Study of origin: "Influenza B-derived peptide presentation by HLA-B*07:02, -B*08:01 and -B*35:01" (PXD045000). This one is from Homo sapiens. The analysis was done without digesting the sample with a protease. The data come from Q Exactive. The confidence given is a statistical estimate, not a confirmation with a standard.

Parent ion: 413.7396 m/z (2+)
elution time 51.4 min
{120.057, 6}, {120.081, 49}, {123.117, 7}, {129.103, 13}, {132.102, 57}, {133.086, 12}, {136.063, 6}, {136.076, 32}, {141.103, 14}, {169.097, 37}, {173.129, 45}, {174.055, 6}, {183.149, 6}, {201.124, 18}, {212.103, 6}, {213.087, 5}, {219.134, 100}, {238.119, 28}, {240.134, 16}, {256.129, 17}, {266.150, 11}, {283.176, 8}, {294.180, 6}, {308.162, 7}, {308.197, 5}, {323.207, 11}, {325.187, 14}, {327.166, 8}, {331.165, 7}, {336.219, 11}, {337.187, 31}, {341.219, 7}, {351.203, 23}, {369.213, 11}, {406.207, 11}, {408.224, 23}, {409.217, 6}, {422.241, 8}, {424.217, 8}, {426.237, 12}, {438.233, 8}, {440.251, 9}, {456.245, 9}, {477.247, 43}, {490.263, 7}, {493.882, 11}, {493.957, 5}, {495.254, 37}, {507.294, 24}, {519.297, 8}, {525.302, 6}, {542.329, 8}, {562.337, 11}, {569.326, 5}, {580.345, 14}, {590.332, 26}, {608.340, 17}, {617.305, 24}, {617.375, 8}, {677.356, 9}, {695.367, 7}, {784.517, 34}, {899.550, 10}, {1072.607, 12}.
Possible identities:
1) APAPASISL | more likely than not
2) PASPAALSL | less likely
Observed mass: 825.465 Da
What each peak is (top candidate):
132.102 → y1
219.134 → y2
169.097 → b2
240.134 → b3
337.187 → b4
408.224 → b5
495.254 → b6
608.340 → b7
695.367 → b8
201.124 → y2-H2O
569.326 → y6-H2O
477.247 → b6-H2O
590.332 → b7-H2O
677.356 → b8-H2O
141.103 → a2
580.345 → a7
238.119 → internal PAS-H2O
256.129 → internal PAS
266.150 → internal PAP
327.166 → internal APAS
369.213 → internal PASI
424.217 → internal PAPAS
456.245 → internal PASIS